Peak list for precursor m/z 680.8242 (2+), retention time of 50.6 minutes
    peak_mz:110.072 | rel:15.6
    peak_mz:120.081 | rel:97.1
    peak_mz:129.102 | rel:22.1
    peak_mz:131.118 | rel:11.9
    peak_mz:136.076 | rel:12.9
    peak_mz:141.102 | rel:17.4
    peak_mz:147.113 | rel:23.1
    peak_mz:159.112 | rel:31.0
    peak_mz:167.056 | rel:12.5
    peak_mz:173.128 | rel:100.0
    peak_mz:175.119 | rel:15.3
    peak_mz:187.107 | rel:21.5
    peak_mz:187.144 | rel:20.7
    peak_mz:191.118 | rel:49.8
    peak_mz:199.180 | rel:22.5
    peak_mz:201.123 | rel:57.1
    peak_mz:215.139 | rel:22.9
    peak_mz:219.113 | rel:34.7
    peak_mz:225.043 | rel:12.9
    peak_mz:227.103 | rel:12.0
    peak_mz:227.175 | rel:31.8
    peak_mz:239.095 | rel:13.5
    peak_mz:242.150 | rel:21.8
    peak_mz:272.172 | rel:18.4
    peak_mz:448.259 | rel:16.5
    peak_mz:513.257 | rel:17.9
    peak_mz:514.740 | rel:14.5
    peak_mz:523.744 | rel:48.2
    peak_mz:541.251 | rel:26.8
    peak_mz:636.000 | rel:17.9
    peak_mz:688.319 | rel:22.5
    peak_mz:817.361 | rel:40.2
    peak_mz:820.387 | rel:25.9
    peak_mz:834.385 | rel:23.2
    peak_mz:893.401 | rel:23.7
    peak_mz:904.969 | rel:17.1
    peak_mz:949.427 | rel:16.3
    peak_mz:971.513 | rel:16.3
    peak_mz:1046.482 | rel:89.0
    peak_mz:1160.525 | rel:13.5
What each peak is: 129.102 -> y1-H2O | 147.113 -> y1 | 173.128 -> a2 | 201.123 -> b2 | 448.259 -> y4 | 514.740 -> y9-H2O(2+) | 523.744 -> y9(2+) | 820.387 -> y7 | 949.427 -> y8 | 1046.482 -> y9 | 1160.525 -> y10
Peptide matches:
* SLNPEEQDGLMK, secure
Molecular formula: C56H93N15O22S; Monoisotopic mass: 1359.6340 Da; Intensity explained: 38%; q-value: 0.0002; From protein: Actin-related protein 2/3 complex subunit 5 (A0A0F7ST66); Protein's organism: Phaffia rhodozyma

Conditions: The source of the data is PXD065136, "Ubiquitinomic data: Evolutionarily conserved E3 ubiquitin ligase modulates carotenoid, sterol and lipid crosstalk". The analysed material came from Phaffia rhodozyma. Sample details: strain: CBS 6938; genotype: wild type; material: cells; time: 12 h culture; extract: K-ε-GG ubiquitin remnant peptide enrichment. The sample was digested using trypsin. MS instrument: Q Exactive HF-X | fragmentation: HCD.